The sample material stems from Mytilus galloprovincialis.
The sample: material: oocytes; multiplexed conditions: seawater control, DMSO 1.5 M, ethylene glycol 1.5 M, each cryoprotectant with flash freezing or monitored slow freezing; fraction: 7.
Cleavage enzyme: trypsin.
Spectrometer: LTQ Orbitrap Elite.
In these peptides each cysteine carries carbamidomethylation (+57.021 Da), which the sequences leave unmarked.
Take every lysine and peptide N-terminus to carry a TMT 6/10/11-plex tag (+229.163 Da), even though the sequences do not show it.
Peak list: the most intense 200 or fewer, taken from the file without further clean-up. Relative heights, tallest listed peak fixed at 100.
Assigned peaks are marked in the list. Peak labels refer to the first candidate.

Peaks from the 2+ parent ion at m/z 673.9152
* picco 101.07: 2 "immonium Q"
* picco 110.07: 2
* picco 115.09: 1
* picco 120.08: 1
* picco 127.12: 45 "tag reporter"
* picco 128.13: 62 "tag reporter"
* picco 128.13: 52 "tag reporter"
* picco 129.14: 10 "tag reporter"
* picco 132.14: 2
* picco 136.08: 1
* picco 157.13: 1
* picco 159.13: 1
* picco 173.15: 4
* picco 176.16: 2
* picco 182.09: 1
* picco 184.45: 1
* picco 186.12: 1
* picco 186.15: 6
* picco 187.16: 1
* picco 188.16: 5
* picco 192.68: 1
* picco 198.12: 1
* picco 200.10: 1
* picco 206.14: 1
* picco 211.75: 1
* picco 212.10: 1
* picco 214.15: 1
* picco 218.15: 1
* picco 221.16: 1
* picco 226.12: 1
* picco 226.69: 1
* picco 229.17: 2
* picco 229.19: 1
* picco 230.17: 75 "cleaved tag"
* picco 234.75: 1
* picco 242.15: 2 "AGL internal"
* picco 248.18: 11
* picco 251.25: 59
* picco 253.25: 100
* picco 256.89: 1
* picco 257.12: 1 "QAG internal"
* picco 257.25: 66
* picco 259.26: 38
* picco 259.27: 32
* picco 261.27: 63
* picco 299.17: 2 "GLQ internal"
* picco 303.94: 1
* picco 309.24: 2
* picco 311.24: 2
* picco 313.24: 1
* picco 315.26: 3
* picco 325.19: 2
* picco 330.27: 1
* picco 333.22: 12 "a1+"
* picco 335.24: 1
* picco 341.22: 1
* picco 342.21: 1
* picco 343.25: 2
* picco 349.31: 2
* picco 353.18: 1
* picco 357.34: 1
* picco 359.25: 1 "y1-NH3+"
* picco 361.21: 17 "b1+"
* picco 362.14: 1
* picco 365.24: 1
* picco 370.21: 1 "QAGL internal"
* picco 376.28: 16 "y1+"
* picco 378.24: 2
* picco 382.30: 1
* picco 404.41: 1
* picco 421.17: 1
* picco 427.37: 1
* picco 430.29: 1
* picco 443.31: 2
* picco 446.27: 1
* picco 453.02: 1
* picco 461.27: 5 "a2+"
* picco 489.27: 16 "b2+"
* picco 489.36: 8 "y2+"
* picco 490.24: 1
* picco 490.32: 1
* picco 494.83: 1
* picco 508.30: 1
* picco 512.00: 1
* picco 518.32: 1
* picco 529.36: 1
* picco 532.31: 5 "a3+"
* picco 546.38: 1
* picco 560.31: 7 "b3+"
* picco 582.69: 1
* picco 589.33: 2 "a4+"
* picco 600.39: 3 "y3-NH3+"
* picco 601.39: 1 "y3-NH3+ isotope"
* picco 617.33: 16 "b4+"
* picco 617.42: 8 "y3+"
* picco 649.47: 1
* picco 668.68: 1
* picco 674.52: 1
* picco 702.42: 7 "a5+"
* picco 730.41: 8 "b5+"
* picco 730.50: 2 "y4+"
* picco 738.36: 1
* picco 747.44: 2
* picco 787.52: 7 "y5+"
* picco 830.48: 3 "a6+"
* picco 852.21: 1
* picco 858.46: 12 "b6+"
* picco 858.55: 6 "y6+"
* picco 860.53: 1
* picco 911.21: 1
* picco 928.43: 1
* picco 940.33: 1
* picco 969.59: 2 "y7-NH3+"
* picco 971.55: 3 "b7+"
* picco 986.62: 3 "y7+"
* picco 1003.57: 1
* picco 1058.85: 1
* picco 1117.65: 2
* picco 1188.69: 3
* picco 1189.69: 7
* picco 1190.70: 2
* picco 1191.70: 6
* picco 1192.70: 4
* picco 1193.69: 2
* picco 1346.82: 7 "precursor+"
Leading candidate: MQAGLQLK 0.99
PTMs: only the fixed ones | Calculated monoisotopic mass: 1345.8157 Da | Explained intensity: 47% | Bond coverage: 7 of 7 | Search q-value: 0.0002 | Source protein: Importin N-terminal domain-containing protein (MGAL_10B008018, A0A8B6EVV6) | Location: 55-62 | Organism: Mytilus galloprovincialis | Residues the ladder does not order: none